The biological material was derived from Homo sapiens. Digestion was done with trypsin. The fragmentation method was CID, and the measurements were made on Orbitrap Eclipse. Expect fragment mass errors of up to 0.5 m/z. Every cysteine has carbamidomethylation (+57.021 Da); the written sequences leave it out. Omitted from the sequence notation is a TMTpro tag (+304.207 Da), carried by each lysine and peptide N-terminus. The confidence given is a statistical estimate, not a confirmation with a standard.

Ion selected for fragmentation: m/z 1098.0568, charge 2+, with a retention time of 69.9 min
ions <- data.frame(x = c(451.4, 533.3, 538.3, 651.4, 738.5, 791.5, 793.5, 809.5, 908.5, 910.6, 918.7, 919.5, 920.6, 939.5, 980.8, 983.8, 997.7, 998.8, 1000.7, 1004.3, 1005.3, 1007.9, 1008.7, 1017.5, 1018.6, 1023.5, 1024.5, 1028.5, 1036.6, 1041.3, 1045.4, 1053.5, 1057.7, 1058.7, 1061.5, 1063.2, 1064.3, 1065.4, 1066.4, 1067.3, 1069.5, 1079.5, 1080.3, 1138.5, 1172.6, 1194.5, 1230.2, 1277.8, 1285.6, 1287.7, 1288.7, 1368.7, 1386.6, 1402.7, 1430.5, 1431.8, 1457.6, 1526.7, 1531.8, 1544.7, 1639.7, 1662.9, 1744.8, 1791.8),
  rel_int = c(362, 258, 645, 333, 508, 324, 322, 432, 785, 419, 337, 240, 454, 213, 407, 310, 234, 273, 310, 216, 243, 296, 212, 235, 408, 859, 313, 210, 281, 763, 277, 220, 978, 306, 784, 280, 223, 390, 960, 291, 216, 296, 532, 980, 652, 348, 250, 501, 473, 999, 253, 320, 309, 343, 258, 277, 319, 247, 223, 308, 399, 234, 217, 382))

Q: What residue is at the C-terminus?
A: That is lysine (K).

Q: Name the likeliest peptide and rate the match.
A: VEMEDDDFTASLSK 0.99

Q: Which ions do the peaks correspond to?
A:
- 451.4: y1
- 533.3: b2
- 538.3: y2
- 651.4: y3
- 738.5: y4
- 793.5: b4
- 809.5: y5
- 908.5: b5
- 910.6: y6
- 1005.3: b6-H2O
- 1023.5: b6
- 1024.5: b6 M+1
- 1057.7: y7
- 1058.7: y7 M+1
- 1138.5: b7
- 1172.6: y8
- 1285.6: b8
- 1287.7: y9
- 1288.7: y9 M+1
- 1386.6: b9
- 1402.7: y10
- 1457.6: b10
- 1526.7: b11-H2O
- 1531.8: y11
- 1544.7: b11
- 1662.9: y12
- 1744.8: b13
- 1791.8: y13

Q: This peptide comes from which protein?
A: Voltage-dependent calcium channel subunit alpha-2/delta-1 (CACNA2D1, P54289), residues 958 to 971.